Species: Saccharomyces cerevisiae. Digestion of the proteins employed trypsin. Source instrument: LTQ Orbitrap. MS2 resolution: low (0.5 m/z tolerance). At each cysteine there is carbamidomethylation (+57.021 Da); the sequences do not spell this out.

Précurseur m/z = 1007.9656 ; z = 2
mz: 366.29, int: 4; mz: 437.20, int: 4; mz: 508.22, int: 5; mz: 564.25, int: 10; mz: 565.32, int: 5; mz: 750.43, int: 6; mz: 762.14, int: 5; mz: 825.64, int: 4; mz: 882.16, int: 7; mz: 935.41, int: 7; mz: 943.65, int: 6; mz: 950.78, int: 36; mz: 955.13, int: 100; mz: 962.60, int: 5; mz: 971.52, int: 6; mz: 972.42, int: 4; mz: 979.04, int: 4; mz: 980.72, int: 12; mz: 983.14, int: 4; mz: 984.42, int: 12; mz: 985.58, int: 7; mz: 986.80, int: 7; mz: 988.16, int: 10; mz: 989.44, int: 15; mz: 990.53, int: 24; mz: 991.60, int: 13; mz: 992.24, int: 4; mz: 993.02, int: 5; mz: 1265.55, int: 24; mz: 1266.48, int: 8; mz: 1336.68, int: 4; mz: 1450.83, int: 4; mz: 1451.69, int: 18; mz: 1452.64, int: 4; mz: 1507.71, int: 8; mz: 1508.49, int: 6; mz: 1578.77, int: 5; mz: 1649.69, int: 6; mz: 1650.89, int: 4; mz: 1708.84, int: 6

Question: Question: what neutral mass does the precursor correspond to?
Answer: Computed: 2013.917 Da. Method: (m/z − 1.00728) × 2.

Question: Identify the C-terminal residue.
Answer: K, that is, lysine.

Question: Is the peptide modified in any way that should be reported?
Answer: None.

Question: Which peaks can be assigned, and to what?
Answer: y4 at 564.25, y10 at 1265.55, y12 at 1450.83, y13 at 1507.71, y14 at 1578.77, y15 at 1649.69, y15++ at 825.64, y16++ at 882.16, y17++ at 950.78, b3 at 366.29, b4 at 437.20, b5 at 508.22, b6 at 565.32, b8 at 750.43, b13 at 1336.68, b14 at 1451.69, b16 at 1708.84, y10 isotope at 1266.48, b14 isotope at 1452.64

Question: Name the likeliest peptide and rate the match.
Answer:
- DHIAAGGKPVCVMDAWCK: very strong

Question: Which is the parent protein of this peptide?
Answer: C-22 sterol desaturase ERG5 (ERG5, P54781), residues 284 to 301.